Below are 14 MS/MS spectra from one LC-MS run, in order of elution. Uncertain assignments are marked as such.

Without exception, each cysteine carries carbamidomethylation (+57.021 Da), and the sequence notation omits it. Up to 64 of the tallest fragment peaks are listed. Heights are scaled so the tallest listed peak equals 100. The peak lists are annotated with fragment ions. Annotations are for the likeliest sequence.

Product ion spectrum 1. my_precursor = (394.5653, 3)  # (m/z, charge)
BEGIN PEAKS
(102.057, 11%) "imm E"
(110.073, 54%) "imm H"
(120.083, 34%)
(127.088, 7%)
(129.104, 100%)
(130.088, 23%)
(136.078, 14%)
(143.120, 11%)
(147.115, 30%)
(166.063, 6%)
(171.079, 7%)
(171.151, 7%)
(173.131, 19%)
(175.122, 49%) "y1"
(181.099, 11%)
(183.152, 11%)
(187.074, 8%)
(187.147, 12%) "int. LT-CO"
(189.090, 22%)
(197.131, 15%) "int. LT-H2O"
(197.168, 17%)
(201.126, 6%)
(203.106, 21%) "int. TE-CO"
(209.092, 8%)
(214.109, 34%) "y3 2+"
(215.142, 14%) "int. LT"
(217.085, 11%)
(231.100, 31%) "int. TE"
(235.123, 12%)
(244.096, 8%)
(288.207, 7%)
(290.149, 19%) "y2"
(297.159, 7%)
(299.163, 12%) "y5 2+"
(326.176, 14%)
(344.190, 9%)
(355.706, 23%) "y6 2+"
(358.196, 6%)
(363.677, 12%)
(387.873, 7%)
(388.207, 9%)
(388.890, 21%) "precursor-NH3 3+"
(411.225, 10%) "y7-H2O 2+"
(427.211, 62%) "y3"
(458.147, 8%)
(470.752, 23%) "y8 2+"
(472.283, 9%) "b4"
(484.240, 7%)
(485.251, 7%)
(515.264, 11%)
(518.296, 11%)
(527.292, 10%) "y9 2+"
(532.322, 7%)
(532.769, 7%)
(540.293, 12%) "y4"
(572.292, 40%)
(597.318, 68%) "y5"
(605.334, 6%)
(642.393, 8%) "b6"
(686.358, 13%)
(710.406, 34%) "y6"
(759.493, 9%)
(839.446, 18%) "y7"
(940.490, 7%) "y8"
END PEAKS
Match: KLTEIGIHDR
P(correct): 99%
Formula: C51H88N16O16; Mass error: +14.9 ppm; Explained intensity: 51%; Bond coverage: 9 of 9

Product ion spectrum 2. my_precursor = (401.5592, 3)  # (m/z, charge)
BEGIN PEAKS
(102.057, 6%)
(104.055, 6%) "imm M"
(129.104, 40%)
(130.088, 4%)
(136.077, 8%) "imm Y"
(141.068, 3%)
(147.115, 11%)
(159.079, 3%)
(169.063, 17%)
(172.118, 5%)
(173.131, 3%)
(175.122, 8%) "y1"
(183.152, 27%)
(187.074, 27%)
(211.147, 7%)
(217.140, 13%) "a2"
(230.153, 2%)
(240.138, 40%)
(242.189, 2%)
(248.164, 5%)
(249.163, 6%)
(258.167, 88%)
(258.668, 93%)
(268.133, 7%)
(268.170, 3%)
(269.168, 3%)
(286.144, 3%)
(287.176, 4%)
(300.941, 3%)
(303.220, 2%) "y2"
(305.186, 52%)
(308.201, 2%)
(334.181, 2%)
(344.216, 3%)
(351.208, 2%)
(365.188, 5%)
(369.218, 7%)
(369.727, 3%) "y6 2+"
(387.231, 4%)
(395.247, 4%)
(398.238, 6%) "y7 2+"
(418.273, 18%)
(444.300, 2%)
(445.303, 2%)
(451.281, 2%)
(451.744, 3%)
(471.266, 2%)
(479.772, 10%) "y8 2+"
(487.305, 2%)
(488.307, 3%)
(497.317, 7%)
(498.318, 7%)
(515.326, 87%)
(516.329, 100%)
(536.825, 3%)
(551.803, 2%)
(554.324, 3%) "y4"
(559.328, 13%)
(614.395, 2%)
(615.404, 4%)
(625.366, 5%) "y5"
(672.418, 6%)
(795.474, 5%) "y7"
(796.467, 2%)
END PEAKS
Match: MLYGLANHKR
P(correct): 90%
Formula: C53H87N17O13S; Mass error: +13.9 ppm; Explained intensity: 8%; Bond coverage: 7 of 9
Another precursor seems to contribute: EGVPIGTK, charge 2, m/z 400.74; its peaks: y1 147.115, b2 187.074, y2 248.164, b3 286.144, y3 305.186, y4 418.273, y5 515.326, y6 614.395

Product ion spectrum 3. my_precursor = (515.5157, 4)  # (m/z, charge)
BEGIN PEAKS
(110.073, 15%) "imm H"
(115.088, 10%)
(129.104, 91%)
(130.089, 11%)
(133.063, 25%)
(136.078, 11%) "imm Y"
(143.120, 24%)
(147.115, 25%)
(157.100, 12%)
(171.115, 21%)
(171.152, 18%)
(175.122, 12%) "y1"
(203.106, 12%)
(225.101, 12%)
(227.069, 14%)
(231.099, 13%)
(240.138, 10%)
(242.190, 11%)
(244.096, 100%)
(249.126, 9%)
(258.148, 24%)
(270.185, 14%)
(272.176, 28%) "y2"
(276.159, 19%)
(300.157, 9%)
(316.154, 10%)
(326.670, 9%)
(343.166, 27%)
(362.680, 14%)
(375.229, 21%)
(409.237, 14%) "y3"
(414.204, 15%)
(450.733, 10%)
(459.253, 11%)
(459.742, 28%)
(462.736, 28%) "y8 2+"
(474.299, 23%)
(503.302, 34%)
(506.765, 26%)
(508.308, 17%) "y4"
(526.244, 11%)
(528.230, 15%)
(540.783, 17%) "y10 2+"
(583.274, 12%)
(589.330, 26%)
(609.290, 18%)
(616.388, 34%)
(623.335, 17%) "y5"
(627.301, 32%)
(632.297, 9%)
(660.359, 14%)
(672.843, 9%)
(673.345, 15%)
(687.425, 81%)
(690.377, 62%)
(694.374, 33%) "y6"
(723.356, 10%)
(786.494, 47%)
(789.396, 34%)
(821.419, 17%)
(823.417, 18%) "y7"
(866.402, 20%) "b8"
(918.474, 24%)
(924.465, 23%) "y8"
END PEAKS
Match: AYKEDTSALGVTEADVHPR
P(correct): 99%
Formula: C88H139N25O32; Mass error: +15.5 ppm; Explained intensity: 18%; Bond coverage: 10 of 18
Another precursor seems to contribute: DQVAITAGVR, charge 2, m/z 515.30; its peaks: b2 244.096, b3 343.166, b4 414.204, y5 503.302, y6 616.388, y7 687.425, y8 786.494

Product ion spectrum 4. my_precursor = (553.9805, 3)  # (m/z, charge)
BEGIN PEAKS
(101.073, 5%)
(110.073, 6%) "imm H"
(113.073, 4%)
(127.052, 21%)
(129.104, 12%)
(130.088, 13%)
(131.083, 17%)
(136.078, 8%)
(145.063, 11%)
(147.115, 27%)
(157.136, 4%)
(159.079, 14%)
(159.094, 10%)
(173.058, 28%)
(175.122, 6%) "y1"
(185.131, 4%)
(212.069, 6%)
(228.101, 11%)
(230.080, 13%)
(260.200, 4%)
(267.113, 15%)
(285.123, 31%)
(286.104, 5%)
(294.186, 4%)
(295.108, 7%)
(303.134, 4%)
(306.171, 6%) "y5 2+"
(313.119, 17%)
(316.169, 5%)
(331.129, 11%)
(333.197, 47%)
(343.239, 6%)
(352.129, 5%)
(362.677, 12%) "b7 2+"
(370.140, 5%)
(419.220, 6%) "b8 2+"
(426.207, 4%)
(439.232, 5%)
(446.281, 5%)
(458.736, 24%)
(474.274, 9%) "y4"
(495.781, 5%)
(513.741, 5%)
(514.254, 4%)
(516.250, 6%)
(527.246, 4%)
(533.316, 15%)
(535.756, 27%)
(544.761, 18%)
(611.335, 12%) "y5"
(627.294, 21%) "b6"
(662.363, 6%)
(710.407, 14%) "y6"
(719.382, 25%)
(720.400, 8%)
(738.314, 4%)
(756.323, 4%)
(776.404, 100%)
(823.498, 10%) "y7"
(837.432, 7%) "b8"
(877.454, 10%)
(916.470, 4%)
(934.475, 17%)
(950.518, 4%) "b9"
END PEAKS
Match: GRPSDNPLIVHVAER
P(correct): 90%
Formula: C71H118N24O22; Mass error: +20.7 ppm; Explained intensity: 14%; Bond coverage: 7 of 14
Another precursor seems to contribute: GDGTGGESIWK, charge 2, m/z 553.77; its peaks: y1 147.115, b2 173.058, b3 230.080, b4 331.129, y2 333.197, y3 446.281, y4 533.316, y5 662.363, y6 719.382, y7 776.404, y8 877.454, y9 934.475

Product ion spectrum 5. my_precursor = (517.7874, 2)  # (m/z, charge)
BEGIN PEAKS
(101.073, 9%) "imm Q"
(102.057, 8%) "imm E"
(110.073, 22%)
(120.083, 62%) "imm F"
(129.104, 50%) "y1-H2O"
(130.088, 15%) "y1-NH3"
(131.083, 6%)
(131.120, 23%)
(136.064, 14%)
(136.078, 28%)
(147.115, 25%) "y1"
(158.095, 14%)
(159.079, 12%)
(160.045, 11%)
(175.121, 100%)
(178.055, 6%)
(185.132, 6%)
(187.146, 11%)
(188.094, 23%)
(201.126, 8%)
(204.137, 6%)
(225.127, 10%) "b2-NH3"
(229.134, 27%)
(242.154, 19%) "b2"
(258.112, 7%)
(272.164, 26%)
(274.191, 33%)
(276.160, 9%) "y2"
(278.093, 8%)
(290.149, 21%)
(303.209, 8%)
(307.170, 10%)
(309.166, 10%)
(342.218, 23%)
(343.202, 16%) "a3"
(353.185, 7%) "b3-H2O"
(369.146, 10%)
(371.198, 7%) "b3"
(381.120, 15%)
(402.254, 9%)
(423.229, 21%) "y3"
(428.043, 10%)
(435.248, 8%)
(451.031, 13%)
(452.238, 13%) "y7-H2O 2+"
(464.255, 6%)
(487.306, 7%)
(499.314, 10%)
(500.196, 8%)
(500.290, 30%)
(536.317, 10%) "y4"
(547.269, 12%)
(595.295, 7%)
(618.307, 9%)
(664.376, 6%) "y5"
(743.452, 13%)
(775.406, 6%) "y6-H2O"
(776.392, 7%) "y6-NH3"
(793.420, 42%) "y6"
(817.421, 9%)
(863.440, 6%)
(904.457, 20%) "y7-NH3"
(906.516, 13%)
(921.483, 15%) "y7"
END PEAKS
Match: IQEQLFEK
P(correct): 99%
Formula: C47H75N11O15; Mass error: +15.3 ppm; Explained intensity: 37%; Bond coverage: 7 of 7

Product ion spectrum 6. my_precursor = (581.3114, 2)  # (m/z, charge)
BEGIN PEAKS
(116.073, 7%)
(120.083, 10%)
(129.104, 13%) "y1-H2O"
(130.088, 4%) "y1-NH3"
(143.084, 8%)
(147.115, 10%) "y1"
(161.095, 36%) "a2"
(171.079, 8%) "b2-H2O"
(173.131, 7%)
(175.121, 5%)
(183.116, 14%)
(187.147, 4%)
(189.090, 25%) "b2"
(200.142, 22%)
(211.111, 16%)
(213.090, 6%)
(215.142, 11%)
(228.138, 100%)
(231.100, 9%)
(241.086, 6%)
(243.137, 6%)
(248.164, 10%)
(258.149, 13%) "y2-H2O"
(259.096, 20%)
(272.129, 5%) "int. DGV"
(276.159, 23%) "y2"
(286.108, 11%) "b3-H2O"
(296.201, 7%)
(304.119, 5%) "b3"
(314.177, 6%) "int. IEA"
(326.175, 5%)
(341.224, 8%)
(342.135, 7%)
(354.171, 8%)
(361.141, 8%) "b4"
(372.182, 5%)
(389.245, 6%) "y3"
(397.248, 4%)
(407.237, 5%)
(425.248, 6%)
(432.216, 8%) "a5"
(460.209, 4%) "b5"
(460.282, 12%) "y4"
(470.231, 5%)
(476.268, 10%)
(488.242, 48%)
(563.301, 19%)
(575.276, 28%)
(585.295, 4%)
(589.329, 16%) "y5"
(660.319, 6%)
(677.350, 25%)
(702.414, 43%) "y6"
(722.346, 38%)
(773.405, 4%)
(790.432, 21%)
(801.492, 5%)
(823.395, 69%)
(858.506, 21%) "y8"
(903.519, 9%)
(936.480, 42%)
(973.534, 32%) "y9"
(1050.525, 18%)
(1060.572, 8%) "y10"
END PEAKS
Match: TSDGVIEALEK
P(correct): 99%
Formula: C49H84N12O20; Mass error: +13.6 ppm; Explained intensity: 32%; Bond coverage: 10 of 10
Another precursor seems to contribute: INITFSPDEK, charge 2, m/z 582.31; its peaks: b2 228.138, b3 341.224, y4 488.242, y5 575.276, y6 722.346, y7 823.395, y8 936.480, y9 1050.525

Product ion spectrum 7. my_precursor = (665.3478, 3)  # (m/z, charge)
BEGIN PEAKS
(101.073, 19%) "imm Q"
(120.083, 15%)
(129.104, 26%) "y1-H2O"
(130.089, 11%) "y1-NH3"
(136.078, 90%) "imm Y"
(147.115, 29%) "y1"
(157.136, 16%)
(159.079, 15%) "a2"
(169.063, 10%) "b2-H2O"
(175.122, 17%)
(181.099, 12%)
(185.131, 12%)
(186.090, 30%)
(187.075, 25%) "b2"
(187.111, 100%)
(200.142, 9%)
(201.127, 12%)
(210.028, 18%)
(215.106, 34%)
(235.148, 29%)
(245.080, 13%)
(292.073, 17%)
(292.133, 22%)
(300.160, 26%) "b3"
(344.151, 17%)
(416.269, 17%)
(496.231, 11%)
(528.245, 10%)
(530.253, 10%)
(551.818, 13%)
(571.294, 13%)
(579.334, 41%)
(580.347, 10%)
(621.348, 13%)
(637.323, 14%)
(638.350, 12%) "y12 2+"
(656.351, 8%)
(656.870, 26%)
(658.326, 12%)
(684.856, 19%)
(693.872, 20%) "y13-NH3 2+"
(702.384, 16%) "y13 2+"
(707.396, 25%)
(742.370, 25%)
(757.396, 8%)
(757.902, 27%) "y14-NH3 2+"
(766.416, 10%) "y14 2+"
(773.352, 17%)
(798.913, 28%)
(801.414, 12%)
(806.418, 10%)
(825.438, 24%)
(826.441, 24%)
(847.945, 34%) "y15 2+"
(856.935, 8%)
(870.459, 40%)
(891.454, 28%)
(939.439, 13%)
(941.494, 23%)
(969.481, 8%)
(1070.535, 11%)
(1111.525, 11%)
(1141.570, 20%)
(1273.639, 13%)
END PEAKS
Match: DAIYQQTDAAGLKELTEK
P(correct): 90%
Formula: C86H140N22O32; Mass error: +10.6 ppm; Explained intensity: 28%; Bond coverage: 6 of 17

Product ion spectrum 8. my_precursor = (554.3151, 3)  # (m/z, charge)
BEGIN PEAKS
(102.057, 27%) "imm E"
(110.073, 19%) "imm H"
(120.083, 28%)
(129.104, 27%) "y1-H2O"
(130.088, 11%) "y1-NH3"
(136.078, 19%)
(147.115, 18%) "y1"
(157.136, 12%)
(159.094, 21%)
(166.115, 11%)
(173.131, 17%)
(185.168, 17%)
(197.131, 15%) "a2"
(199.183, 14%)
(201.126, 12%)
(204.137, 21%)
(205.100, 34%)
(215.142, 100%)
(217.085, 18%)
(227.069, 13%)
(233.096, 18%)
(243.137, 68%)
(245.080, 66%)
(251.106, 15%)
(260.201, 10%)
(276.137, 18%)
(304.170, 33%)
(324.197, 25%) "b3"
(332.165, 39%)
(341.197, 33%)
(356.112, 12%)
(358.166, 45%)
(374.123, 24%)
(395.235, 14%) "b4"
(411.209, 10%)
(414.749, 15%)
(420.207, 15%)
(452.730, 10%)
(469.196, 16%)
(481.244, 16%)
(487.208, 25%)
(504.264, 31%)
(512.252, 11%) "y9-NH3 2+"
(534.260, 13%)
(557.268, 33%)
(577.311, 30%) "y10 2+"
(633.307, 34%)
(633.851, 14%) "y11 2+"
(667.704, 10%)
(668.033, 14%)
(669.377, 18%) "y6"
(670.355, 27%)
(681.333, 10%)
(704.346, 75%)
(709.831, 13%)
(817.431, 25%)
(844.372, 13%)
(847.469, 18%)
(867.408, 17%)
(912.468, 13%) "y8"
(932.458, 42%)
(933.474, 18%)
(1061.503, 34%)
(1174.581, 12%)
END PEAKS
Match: [-17.0265]-QIVAIIQNEDAAHKK
P(correct): 90%
Formula: C73H121N21O23; Mass error: +17.5 ppm; Explained intensity: 16%; Bond coverage: 6 of 14
Another precursor seems to contribute: IEDELEDLAEYHGK, charge 3, m/z 554.27; its peaks: y2 204.137, b2 243.137, y3 341.197, b3 358.166, b4 487.208, y4 504.264, y5 633.307, y6 704.346, y7 817.431, b7 844.372, y8 932.458, y9 1061.503

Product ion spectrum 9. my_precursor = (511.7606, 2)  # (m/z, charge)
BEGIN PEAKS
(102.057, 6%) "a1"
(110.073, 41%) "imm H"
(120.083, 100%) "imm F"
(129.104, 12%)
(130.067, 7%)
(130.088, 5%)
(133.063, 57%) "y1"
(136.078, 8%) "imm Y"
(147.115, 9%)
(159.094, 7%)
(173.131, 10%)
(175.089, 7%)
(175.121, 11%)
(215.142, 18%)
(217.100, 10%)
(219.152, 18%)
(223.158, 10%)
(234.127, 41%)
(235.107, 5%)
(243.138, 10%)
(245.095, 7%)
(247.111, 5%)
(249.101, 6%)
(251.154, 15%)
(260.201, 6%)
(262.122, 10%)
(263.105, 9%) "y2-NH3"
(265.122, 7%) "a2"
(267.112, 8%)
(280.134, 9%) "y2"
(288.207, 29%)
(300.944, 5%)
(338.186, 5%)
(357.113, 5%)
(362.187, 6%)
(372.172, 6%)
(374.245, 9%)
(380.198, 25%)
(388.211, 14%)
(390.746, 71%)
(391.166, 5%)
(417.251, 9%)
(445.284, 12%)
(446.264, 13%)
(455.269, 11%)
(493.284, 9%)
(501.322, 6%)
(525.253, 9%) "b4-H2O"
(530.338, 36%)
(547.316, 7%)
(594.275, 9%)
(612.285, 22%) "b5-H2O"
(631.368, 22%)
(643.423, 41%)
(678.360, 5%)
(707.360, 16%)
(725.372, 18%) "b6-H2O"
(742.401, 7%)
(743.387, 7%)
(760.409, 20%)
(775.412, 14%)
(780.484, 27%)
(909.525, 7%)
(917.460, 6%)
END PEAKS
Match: EYIHSLFN
P(correct): 80%
Competing matches: anything else (20%)

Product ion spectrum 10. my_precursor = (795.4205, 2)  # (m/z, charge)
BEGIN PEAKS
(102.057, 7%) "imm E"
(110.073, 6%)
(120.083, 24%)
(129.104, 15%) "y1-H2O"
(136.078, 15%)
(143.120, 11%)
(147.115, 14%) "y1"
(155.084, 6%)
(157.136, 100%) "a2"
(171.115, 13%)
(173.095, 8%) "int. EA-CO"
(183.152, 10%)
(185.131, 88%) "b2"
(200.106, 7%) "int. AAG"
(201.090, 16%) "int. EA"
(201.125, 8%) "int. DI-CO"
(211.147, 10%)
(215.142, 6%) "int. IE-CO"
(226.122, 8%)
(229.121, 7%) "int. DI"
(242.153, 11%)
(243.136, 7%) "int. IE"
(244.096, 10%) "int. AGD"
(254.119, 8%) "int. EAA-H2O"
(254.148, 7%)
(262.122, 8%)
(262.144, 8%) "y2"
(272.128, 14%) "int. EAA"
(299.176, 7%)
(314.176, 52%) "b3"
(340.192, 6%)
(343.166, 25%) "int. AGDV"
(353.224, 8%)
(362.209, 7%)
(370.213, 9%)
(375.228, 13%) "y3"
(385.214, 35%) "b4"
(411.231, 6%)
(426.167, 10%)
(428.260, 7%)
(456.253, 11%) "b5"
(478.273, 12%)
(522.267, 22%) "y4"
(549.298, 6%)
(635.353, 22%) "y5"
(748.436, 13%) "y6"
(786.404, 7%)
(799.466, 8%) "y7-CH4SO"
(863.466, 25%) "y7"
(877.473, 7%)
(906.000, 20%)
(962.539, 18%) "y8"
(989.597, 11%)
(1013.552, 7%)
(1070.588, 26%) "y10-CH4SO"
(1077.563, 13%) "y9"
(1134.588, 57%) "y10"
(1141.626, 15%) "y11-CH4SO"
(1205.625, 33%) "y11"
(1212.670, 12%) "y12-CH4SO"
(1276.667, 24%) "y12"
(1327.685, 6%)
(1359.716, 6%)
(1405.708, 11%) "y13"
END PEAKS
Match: AIEAAGDVDILM[+15.9949]LDK
P(correct): 99%
Formula: C68H116N16O25S; Mass error: +15.5 ppm; Explained intensity: 74%; Bond coverage: 13 of 14

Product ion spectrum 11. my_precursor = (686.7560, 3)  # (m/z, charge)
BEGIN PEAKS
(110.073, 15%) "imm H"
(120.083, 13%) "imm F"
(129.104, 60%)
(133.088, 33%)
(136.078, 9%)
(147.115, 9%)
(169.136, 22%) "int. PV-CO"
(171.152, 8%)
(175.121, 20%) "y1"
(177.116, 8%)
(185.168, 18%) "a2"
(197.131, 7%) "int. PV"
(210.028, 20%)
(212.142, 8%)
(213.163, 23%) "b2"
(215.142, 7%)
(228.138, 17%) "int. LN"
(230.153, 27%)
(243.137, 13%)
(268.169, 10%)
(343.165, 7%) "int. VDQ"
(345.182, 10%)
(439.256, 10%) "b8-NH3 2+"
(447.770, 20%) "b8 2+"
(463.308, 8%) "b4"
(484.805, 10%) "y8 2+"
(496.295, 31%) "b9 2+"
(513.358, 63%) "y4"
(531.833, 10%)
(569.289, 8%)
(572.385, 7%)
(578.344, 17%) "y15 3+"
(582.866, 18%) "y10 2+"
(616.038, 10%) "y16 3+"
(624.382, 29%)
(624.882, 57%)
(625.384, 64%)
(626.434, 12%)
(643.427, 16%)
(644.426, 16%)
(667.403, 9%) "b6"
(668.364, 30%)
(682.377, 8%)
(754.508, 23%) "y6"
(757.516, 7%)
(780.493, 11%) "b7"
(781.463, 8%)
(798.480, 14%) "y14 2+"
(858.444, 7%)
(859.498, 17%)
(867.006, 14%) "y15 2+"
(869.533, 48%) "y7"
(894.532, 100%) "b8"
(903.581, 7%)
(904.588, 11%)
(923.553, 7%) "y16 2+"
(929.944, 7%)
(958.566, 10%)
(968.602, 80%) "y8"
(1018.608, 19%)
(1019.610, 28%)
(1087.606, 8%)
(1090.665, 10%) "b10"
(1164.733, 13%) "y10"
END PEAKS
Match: LVIHGFLNPVVDQLPIKR
P(correct): 99%
Formula: C97H160N26O23; Mass error: +15.1 ppm; Explained intensity: 52%; Bond coverage: 12 of 17

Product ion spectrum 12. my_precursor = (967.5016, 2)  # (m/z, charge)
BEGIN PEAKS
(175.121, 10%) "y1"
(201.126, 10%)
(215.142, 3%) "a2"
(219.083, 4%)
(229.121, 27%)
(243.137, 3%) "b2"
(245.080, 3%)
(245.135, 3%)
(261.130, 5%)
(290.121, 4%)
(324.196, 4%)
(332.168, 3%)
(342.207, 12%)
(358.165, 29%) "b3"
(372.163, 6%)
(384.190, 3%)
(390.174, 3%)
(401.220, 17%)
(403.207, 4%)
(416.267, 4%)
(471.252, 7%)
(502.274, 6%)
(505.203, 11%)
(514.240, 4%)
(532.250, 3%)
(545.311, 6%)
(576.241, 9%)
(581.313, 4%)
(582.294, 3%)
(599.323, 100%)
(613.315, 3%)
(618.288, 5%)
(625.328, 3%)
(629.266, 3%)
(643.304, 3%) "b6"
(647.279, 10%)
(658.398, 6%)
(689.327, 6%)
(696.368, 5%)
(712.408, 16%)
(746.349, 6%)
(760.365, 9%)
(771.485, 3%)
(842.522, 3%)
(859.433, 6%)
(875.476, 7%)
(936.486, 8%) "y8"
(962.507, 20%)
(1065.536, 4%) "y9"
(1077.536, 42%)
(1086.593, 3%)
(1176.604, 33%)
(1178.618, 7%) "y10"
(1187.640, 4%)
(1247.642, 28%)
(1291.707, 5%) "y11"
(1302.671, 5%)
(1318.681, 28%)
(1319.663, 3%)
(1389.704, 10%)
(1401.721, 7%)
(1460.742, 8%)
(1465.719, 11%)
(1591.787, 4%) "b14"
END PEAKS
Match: IEDADVILEETYSLPAR
P(correct): 90%
Competing matches: EVIMASDTDEALLEQLR selected as M+1 (5%)
Formula: C85H136N20O31; Mass error: +10.7 ppm; Explained intensity: 12%; Bond coverage: 8 of 16
Another precursor seems to contribute: IDELM[+15.9949]AAVDSYIPTPER, charge 2, m/z 968.49; its peaks: b2 229.121, y3 401.220, b4 471.252, y5 599.323, b5 618.288, b6 689.327, y6 712.408, b7 760.365, b8 859.433, y7 875.476, y8 962.507, y9 1077.536, y10 1176.604, y11 1247.642, y12 1318.681, y13 1465.719

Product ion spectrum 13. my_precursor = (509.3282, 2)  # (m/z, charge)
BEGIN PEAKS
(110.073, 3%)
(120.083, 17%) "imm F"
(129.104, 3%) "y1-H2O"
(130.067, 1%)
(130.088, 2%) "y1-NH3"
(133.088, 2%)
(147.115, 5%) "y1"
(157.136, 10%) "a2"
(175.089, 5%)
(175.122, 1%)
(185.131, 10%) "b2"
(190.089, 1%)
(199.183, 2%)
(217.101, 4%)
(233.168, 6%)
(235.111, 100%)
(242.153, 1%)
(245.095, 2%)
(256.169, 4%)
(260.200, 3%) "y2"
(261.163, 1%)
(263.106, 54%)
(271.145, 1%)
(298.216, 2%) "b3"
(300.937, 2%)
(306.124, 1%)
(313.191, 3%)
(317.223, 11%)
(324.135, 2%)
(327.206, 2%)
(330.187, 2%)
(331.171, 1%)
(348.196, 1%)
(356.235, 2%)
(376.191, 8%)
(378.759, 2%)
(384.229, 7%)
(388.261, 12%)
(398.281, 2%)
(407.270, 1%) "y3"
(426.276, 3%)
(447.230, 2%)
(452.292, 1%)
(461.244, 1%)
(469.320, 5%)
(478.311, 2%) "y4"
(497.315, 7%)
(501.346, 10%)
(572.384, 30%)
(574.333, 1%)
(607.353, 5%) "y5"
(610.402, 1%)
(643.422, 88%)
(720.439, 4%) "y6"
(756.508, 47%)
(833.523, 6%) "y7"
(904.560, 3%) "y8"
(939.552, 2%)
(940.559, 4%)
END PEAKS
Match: LALIEAFIK
P(correct): 90%
Formula: C50H84N10O12; Mass error: +14.6 ppm; Explained intensity: 14%; Bond coverage: 8 of 8
Another precursor seems to contribute: DFIAALAGLK, charge 2, m/z 509.81; its peaks: b2 263.106, y3 317.223, b3 376.191, y4 388.261, b4 447.230, y5 501.346, y6 572.384, y7 643.422, y8 756.508

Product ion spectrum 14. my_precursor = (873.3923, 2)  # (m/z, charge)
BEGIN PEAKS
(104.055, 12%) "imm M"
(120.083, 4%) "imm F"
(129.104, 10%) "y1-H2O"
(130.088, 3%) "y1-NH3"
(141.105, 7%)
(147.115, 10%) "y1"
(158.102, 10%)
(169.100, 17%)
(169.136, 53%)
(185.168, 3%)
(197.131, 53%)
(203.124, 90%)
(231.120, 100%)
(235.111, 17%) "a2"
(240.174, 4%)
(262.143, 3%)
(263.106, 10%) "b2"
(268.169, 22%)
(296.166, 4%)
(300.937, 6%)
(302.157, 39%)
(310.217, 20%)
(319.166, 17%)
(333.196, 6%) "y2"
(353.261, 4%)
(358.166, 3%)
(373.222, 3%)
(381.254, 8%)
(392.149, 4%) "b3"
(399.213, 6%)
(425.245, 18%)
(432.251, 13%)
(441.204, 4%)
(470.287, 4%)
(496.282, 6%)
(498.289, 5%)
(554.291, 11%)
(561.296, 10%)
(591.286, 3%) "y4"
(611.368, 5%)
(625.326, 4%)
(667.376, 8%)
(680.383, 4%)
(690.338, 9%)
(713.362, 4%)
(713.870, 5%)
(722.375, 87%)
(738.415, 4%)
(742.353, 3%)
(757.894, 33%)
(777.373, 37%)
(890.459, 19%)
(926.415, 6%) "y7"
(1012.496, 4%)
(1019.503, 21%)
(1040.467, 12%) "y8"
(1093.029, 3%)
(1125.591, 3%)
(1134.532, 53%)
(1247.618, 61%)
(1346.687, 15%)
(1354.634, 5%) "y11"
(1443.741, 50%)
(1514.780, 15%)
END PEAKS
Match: DFESNINGFMEEWK
P(correct): 90%
Formula: C78H108N18O26S; Mass error: +17.0 ppm; Explained intensity: 9%; Bond coverage: 7 of 13
Another precursor seems to contribute: MVAPVLDEISEELGDK, charge 2, m/z 872.95; its peaks: b2 231.120, y2 262.143, b3 302.157, y3 319.166, b4 399.213, y4 432.251, y5 561.296, b6 611.368, y6 690.338, y7 777.373, y8 890.459, y9 1019.503, y10 1134.532, y11 1247.618, y12 1346.687, y13 1443.741, y14 1514.780

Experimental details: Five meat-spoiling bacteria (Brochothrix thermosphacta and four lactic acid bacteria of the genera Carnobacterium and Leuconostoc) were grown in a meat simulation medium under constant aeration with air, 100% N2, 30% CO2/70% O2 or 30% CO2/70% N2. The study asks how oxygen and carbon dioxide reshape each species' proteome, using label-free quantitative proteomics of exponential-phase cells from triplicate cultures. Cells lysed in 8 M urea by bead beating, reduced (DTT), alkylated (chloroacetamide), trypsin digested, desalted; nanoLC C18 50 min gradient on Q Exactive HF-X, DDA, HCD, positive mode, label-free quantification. Experimental condition: material: bacterial cells; medium: meat simulation medium; time: exponential growth phase. Enzyme: trypsin. Fragmentation was carried out by HCD, with Q Exactive HF-X as the instrument.